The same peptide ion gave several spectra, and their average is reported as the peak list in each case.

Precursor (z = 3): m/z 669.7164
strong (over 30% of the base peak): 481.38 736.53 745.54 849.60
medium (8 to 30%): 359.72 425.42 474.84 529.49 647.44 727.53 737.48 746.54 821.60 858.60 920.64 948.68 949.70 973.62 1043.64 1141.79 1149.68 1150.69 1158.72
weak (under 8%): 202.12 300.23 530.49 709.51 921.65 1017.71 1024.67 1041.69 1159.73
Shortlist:
1. RNPLPSALVSNLESVLAAR (90%)
Molecular formula: C87H151N27O27; Theoretical neutral mass: 2006.1273 Da; Intensity explained: 89%
Annotated peaks: y_3-NH3 = 300.23 | b_8(2+) = 425.42 | b_9(2+) = 474.84 | b_4 = 481.38 | y_5 = 529.49 | b_6-H2O = 647.44 | y_7-H2O = 727.53 | b_7 = 736.53 | b_7 13C = 737.48 | y_7 = 745.54 | y_7 13C = 746.54 | a_8 = 821.60 | b_8 = 849.60 | y_8 = 858.60 | a_9 = 920.64 | b_9 = 948.68 | b_9 13C = 949.70 | b_10-H2O = 1017.71 | y_10-H2O = 1041.69 | b_11 = 1149.68 | b_11 13C = 1150.69 | y_11 = 1158.72 | y_11 13C = 1159.73

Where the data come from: Species sampled: Zea mays. The spectra were recorded with HCD fragmentation. Fragment masses are of low resolution, good to about 0.5 m/z.